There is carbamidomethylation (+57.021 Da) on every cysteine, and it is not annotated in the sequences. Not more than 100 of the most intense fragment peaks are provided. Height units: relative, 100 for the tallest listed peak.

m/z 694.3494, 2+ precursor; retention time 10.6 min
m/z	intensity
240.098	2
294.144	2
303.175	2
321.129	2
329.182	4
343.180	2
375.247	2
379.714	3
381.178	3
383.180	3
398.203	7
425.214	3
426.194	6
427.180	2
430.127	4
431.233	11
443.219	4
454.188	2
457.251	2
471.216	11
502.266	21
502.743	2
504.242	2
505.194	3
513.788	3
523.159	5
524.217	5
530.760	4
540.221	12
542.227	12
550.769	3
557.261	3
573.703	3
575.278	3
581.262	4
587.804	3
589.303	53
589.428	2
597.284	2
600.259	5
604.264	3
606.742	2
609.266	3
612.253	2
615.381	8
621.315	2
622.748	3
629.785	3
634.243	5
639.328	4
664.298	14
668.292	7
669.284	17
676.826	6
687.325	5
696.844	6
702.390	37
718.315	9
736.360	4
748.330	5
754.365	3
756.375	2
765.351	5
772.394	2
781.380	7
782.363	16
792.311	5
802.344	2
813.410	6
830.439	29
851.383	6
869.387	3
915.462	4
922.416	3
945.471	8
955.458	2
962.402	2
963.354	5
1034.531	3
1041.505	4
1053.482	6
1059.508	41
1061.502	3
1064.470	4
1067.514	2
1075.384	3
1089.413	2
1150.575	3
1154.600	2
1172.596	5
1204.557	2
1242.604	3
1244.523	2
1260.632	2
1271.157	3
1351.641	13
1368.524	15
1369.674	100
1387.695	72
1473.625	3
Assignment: QSLNDQISAQQR (prob. 0.99)
Mods: none
Formula: C55H94N20O22
Monoisotopic mass: 1386.6852 Da
Precursor error: -0.7 ppm
Share of listed intensity explained: 39%
Bonds covered: 9 of 11
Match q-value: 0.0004
Residues the ladder does not order: Q1-S2, Q11-R12
Fragment assignments:
y2 +QR 303.175
y3 +Q 431.233
y4 +A 502.266
y5 +S 589.303
y6 +I 702.390
y7 +Q 830.439
y8 +D 945.471
y9 +N 1059.508
y10 +L 1172.596
b3 +QSL 329.182
b4 +N 443.219
y6-NH3^2+ 343.180
y7-NH3 813.410
y9-H2O 1041.505
y10-H2O 1154.600
y11-NH3 1242.604
y11-H2O^2+ 621.315
b4-H2O 425.214
b4-NH3 426.194
b6-H2O 668.292
b6-NH3 669.284
b7-H2O 781.380
b7-NH3 782.363
b8-NH3 869.387
b10-H2O 1067.514
internal-LNDQ 471.216

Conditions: The proteins had been digested by trypsin. Recorded on timsTOF Pro.